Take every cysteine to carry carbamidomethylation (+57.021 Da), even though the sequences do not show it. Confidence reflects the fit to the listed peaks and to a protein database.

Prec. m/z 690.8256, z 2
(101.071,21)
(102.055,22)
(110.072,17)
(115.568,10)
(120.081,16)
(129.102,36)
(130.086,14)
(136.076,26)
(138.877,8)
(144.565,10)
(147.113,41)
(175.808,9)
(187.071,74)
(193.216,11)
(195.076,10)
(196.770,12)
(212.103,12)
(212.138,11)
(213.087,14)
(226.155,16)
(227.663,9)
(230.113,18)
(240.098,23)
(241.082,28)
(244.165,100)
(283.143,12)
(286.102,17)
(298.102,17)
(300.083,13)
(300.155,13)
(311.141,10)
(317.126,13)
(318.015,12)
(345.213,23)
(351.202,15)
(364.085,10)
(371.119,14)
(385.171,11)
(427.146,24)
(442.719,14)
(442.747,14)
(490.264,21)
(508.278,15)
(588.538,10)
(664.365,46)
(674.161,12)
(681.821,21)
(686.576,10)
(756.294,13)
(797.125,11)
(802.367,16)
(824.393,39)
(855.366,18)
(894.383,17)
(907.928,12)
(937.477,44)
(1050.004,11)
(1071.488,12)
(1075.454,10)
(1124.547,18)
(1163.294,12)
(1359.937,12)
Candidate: QEGELCGVYTPK
Confidence: firm, 99%
PTMs: only the fixed ones
Elemental formula: C59H93N15O21S
Precursor mass error: -1.8 ppm
Matched intensity: 61%
Peak identities:
244.165 → y(2)
187.071 → int(EG)
664.365 → y(6)
937.477 → y(8)
147.113 → y(1)
824.393 → y(7)
129.102 → y(1)-18
241.082 → b(2)-17
136.076 → Imm-Y
427.146 → b(4)-17
240.098 → b(2)-18
345.213 → y(3)
102.055 → Imm-E
101.071 → a(1)
681.821 → parent-18^2
490.264 → y(4)-18
230.113 → a(2)
855.366 → b(8)-18
298.102 → b(3)-17
226.155 → y(2)-18
508.278 → y(4)
130.086 → y(1)-17
300.155 → int(GEL)
756.294 → b(7)-18
317.126 → int(CGV)

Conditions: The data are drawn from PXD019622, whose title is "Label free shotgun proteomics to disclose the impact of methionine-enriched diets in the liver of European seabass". Sample origin: Dicentrarchus labrax. Experimental condition: material: liver; time: 85 days of feeding. Digest: trypsin. Measured on Q Exactive.